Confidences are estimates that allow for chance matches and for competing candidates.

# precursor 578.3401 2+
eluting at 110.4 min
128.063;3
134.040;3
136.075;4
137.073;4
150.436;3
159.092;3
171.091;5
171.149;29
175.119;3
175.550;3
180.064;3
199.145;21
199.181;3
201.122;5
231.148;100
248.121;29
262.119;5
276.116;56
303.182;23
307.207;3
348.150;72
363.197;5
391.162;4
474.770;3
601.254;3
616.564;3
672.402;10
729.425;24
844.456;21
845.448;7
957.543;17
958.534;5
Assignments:
171.149 a2+
175.119 y1+
199.145 b2+
363.197 y3+
672.402 y6+
729.425 y7+
844.456 y8+
957.543 y9+
Leading candidate: VVIDGPVITSR
Reliability: near certain, 99%
Modifications: none | Chemical formula: C51H90N14O16 | Theoretical neutral mass: 1154.6659 Da | Protein match: DJ-1/PfpI domain-containing protein (LOC112286082, A0A7I3ZVH9) | Position in protein: 366-376 | Organism: Physcomitrium patens | Measured neutral mass: 1154.666 Da | Stretches of unproven order: P6-I8, T9-S10

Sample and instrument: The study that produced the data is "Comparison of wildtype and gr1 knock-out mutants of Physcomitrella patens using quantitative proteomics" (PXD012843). The specimen is from Physcomitrium patens. The sample: material: protonema; treatment: low light; mixed genotypes: wild type background (plastid roGFP2 sensor line) and gr1 knockout. The peptides come from proteins digested with trypsin. Instrument used: Q Exactive. Fragmentation used: HCD.